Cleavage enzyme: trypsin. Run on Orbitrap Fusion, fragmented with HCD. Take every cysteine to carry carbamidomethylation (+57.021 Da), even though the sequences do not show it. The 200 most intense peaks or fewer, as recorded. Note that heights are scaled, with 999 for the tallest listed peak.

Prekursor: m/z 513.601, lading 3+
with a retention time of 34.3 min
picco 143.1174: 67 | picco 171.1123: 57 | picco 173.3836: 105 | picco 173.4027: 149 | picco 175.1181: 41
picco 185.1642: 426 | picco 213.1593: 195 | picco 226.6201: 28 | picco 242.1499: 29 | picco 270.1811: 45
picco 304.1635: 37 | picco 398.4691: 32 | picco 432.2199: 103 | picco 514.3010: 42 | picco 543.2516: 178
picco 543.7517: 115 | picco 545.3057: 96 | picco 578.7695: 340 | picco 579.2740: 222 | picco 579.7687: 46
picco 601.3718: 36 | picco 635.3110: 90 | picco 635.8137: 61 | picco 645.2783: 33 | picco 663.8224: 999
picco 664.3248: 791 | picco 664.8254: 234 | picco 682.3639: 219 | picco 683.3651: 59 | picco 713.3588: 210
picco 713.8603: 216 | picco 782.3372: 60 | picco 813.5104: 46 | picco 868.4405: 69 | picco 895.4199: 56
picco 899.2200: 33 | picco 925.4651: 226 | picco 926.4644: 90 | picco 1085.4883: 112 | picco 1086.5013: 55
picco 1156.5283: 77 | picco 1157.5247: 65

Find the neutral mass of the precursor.
The neutral mass is 1537.781 Da, from (m/z − 1.00728) × 3.

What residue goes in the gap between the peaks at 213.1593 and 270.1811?
For a gap of 57.0218, the match is glycine (G), with residue mass 57.0215.

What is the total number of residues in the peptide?
13 residues long.

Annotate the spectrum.
* 175.1181 = y(1)+
* 304.1635 = y(2)+
* 432.2199 = y(3)+
* 545.3057 = y(4)+
* 682.3639 = y(5)+
* 868.4405 = y(6)+
* 925.4651 = y(7)+
* 1085.4883 = y(8)+
* 543.2516 = y(8)++
* 1156.5283 = y(9)+
* 578.7695 = y(9)++
* 635.3110 = y(10)++
* 663.8224 = y(11)++
* 713.3588 = y(12)++
* 213.1593 = b(2)+
* 270.1811 = b(3)+
* 185.1642 = a(2)+
* 143.1174 = int GL-CO
* 171.1123 = int GL
* 242.1499 = int LQ
* 543.7517 = y(8)++ M+1
* 579.2740 = y(9)++ M+1
* 635.8137 = y(10)++ M+1
* 664.3248 = y(11)++ M+1
* 664.8254 = y(11)++ M+2
* 683.3651 = y(5)+ M+1
* 713.8603 = y(12)++ M+1
* 926.4644 = y(7)+ M+1
* 1157.5247 = y(9)+ M+1

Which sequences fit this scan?
IVGLACGWHLQER (prob. 99%)

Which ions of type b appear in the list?
b2 and b3.

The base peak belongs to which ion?
The ion y(11)++ accounts for m/z 663.8224: the last 11 residues (GLACGWHLQER), charge 2+.